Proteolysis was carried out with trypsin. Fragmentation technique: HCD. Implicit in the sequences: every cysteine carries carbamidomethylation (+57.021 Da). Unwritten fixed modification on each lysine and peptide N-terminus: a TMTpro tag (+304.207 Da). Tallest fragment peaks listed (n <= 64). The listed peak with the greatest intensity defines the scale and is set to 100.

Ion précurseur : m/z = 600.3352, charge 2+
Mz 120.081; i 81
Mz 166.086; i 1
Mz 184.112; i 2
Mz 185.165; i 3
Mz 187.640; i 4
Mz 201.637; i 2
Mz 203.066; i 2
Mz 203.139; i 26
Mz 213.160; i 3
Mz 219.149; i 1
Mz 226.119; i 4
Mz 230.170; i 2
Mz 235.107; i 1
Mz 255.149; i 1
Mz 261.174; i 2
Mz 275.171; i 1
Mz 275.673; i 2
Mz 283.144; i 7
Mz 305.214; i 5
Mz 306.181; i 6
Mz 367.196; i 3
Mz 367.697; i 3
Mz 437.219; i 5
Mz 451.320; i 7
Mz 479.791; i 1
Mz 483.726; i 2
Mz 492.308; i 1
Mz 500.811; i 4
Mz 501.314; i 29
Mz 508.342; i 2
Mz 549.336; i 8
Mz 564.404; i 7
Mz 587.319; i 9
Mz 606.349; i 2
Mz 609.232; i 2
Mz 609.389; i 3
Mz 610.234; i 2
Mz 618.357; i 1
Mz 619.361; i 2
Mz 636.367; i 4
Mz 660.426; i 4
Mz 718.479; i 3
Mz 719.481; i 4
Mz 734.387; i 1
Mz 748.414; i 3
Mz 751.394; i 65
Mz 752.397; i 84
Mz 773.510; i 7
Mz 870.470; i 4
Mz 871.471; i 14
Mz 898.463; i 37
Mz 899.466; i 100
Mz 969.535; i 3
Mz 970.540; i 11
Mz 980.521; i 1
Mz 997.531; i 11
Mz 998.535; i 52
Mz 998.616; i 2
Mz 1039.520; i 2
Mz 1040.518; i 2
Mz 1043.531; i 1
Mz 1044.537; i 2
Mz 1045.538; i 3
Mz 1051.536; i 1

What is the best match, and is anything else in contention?
PFSDFVLA, probability 0.95

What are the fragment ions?
203.139 = y2 | 549.336 = b2 | 636.367 = b3 | 751.394 = b4 | 898.463 = b5 | 997.531 = b6 | 618.357 = b3-H2O | 870.470 = a5 | 969.535 = a6 | 120.081 = imm(F) | 305.214 = whole tag